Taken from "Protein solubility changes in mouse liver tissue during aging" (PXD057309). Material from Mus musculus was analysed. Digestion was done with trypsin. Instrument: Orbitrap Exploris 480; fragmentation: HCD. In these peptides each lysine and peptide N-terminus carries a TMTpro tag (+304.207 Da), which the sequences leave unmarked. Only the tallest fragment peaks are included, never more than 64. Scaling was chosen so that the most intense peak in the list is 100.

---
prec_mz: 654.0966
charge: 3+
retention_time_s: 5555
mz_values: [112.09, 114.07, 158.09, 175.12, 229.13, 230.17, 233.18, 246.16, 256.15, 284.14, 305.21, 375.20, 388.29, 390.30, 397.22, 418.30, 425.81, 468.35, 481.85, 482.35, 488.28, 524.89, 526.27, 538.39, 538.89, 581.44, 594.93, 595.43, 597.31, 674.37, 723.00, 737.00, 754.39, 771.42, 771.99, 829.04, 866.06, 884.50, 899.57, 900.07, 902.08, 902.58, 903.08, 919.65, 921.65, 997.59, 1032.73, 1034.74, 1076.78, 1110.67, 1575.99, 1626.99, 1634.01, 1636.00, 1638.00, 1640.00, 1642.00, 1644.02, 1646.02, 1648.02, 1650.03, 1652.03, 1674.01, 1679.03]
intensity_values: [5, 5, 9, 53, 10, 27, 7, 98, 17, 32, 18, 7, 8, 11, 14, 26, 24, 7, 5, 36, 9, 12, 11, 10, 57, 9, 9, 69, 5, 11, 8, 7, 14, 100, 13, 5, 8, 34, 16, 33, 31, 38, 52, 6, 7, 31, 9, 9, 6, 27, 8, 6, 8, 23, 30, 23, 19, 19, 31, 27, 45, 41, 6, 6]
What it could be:
1. LKLLLPWLEAR 99%
Calculated mass: 1959.2530 Da
Mass error: +7.6 ppm
Intensity explained: 55%
Bonds covered: 10 of 10
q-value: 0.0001
Stretches of unproven order: none
Fragment ions: [(112.09, "imm. R-17"), (158.09, "y1-17"), (175.12, "y1"), (229.13, "y2-17"), (246.16, "y2"), (256.15, "PW-28 internal"), (284.14, "PW internal"), (305.21, "whole tag"), (375.20, "y3"), (390.30, "a1"), (397.22, "LPW internal"), (418.30, "b1"), (425.81, "b2^2"), (482.35, "b3^2"), (488.28, "y4"), (526.27, "PWLE internal"), (538.89, "b4^2"), (595.43, "b5^2"), (597.31, "PWLEA internal"), (674.37, "y5"), (737.00, "b7^2"), (754.39, "y6-17"), (771.42, "y6"), (771.99, "y10^2"), (884.50, "y7"), (997.59, "y8"), (1076.78, "b4"), (1110.67, "y9")]